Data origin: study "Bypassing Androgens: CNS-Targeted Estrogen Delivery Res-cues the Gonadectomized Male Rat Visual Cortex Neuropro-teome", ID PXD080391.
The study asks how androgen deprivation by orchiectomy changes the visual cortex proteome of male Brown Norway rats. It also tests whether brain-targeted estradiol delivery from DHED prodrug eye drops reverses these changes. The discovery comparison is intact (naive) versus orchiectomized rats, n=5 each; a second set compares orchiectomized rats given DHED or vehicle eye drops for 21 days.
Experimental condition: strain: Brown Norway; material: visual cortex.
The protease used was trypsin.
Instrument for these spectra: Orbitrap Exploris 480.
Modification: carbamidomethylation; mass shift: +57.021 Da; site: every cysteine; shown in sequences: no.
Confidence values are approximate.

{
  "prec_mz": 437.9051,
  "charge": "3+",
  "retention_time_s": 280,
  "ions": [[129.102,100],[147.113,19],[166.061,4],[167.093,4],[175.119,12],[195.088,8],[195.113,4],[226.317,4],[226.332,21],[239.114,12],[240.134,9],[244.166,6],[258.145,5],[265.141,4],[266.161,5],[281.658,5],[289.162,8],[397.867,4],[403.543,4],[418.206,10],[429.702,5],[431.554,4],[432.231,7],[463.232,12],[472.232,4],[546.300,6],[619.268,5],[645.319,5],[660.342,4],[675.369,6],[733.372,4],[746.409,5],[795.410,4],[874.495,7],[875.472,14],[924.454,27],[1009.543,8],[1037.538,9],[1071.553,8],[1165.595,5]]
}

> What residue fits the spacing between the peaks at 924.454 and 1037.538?
Gap: 113.084 | Match: leucine or isoleucine (L/I) | Residue mass: 113.084

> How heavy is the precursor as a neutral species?
1310.693 Da [(m/z − 1.00728) × 3].

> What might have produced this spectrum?
1. HKKGQSEEIQK | near certain

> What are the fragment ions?
129.102 -> y1-H2O, 924.454 -> b8, 147.113 -> y1, 1037.538 -> b9, 1009.543 -> a9, 432.231 -> precursor-NH3³⁺, 258.145 -> y2-NH3, 266.161 -> b2, 281.658 -> b5-NH3²⁺, 1165.595 -> b10, 733.372 -> y6, 795.410 -> b7

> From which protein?
Large ribosomal subunit protein eL24 (Rpl24, P83732), residues 59 to 69.

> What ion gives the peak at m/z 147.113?
The peak at m/z 147.113 is assigned to y1, which represents the last residue (K), charge 1+.

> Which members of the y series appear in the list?
y1 and y6.